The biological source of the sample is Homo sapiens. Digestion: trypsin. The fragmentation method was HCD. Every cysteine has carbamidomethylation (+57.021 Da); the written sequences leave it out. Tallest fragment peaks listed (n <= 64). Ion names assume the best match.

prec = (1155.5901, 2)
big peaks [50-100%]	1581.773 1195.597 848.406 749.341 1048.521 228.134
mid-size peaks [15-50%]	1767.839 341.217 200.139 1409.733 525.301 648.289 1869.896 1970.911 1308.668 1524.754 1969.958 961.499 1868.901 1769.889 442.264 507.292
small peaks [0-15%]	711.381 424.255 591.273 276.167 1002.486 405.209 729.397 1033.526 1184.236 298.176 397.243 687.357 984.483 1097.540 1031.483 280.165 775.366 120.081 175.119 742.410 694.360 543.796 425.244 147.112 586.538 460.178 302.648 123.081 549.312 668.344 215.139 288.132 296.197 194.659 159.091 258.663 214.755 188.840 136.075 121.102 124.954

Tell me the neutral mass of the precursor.
2309.166 Da. Working: subtract the proton mass 1.00728 from the m/z, then multiply by 2.

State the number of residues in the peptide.
It has 21 residues.

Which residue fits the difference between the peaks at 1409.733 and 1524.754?
The spacing comes out at 115.021. That corresponds to aspartate (D), residue mass 115.027.

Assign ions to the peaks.
175.119 y1 +R, 276.167 y2 +T, 405.209 y3 +E, 591.273 y5 +GE, 648.289 y6 +G, 749.341 y7 +T, 848.406 y8 +V, 961.499 y9 +I, 1048.521 y10 +S, 1195.597 y11 +F, 1308.668 y12 +I, 1409.733 y13 +T, 1524.754 y14 +D, 1581.773 y15 +G, 1767.839 y16 +W, 1868.901 y17 +T, 1969.958 y18 +T, 228.134 b2 +NI, 341.217 b3 +L, 442.264 b4 +T, 729.397 b6 +TW, 1002.486 b9 +GDT, 1031.483 y10-NH3, 424.255 b4-H2O, 425.244 b4-NH3, 525.301 b5-H2O, 711.381 b6-H2O, 984.483 b9-H2O, 200.139 a2, 215.139 internal LT, 288.132 internal TW, 120.081 F immonium, 159.091 W immonium, 1869.896 y17 isotope

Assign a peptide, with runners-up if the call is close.
- NILTTWGDTIFSIVTGGEETR (confidence 99%)

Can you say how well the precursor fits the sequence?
+5.1 ppm, based on a calculated m/z of 1155.5842.

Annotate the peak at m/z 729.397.
Identity of m/z 729.397: b6 - the first 6 residues (NILTTW), charge 1+.